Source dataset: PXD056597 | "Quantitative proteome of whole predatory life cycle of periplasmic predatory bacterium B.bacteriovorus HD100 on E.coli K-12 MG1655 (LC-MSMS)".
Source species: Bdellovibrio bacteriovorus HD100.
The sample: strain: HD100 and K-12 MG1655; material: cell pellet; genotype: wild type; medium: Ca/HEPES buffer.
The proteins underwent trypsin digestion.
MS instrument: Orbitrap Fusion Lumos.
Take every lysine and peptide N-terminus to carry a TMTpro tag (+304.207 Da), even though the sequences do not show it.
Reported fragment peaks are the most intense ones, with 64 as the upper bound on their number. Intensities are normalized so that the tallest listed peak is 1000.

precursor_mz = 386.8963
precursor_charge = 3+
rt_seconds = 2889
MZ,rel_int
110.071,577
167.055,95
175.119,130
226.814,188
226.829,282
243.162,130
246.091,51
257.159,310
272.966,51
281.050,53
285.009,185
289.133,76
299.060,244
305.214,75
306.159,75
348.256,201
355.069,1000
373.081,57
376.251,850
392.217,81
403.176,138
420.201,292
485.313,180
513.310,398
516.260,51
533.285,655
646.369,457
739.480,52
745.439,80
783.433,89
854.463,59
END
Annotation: {"376.251": "b1", "533.285": "y4", "110.071": "immonium H", "646.369": "y5", "513.310": "b2", "257.159": "b2++", "420.201": "y3", "348.256": "a1", "485.313": "a2", "403.176": "y3-NH3", "175.119": "y1", "783.433": "y6", "392.217": "y6++", "289.133": "y2-NH3", "305.214": "tag ion", "306.159": "y2", "739.480": "b4", "516.260": "y4-NH3", "246.091": "internal-NM"}
What it could be: {"AHLLNMR": 0.99}
Precursor error: +0.6 ppm
Matched intensity: 66%
Bond coverage: 6 of 6
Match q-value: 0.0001
Taxon: Bdellovibrio bacteriovorus
Neutral mass: 1157.667 Da